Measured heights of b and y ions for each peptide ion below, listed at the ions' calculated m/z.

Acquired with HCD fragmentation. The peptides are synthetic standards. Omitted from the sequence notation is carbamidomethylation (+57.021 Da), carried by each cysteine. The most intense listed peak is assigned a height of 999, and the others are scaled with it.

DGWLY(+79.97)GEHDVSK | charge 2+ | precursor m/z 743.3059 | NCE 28
```text
mz=1014.393; I=999; annotation=y8
mz=1127.477; I=629; annotation=y9
mz=359.135; I=619; annotation=b3
mz=564.242; I=539; annotation=y9++
mz=771.363; I=420; annotation=y7
mz=147.113; I=340; annotation=y1
mz=685.792; I=320; annotation=y11++
mz=657.282; I=250; annotation=y10++
mz=234.145; I=120; annotation=y2
mz=472.219; I=120; annotation=b4
mz=585.299; I=100; annotation=y5
```

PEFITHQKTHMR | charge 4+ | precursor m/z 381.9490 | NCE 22
```text
mz=433.564; I=999; annotation=y10+++
mz=519.767; I=774; annotation=y8++
mz=469.243; I=580; annotation=y7++
mz=576.309; I=387; annotation=y9++
mz=476.579; I=354; annotation=y11+++
mz=227.103; I=258; annotation=b2
mz=313.164; I=210; annotation=y7+++
mz=487.255; I=210; annotation=b4
mz=400.713; I=193; annotation=y6++
mz=306.159; I=177; annotation=y2
mz=346.847; I=177; annotation=y8+++
mz=374.171; I=161; annotation=b3
mz=443.218; I=161; annotation=y3
mz=544.266; I=161; annotation=y4
mz=384.542; I=129; annotation=y9+++
mz=363.184; I=113; annotation=b6++
mz=407.212; I=113; annotation=b10+++
mz=175.119; I=97; annotation=y1
mz=222.113; I=97; annotation=y3++
mz=272.637; I=97; annotation=y4++
mz=336.684; I=64; annotation=y5++
mz=649.843; I=64; annotation=y10++
mz=672.361; I=64; annotation=y5
mz=588.303; I=48; annotation=b5
mz=800.420; I=48; annotation=y6
mz=361.526; I=32; annotation=b9+++
mz=450.892; I=32; annotation=b11+++
```

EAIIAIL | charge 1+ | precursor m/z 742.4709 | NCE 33
```text
mz=314.171; I=999; annotation=b3
mz=498.292; I=669; annotation=b5
mz=201.087; I=460; annotation=b2
mz=427.255; I=360; annotation=b4
mz=245.186; I=150; annotation=y2
mz=611.376; I=40; annotation=b6
mz=316.223; I=20; annotation=y3
mz=429.307; I=20; annotation=y4
mz=132.102; I=10; annotation=y1
```

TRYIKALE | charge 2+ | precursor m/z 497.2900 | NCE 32
```text
mz=662.398; I=999; annotation=b5
mz=733.436; I=799; annotation=b6
mz=367.221; I=669; annotation=b6++
mz=423.763; I=639; annotation=b7++
mz=261.145; I=559; annotation=y2
mz=534.303; I=559; annotation=b4
mz=148.060; I=410; annotation=y1
mz=258.156; I=120; annotation=b2
mz=421.219; I=100; annotation=b3
mz=846.520; I=100; annotation=b7
mz=460.277; I=90; annotation=y4
mz=736.424; I=50; annotation=y6
mz=331.703; I=30; annotation=b5++
```

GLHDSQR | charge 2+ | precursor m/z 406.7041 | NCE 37
```text
mz=505.237; I=999; annotation=y4
mz=390.210; I=719; annotation=y3
mz=321.651; I=609; annotation=y5++
mz=175.119; I=490; annotation=y1
mz=642.295; I=220; annotation=y5
mz=303.178; I=60; annotation=y2
mz=308.172; I=30; annotation=b3
mz=171.113; I=20; annotation=b2
mz=510.231; I=20; annotation=b5
```

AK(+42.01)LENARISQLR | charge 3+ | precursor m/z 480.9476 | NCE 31
```text
mz=600.346; I=999; annotation=y10++
mz=543.804; I=240; annotation=y9++
mz=685.399; I=110; annotation=y11++
mz=242.150; I=100; annotation=b2
mz=479.283; I=70; annotation=y8++
mz=175.119; I=30; annotation=y1
mz=503.294; I=20; annotation=y4
mz=616.378; I=20; annotation=y5
mz=422.262; I=10; annotation=y7++
```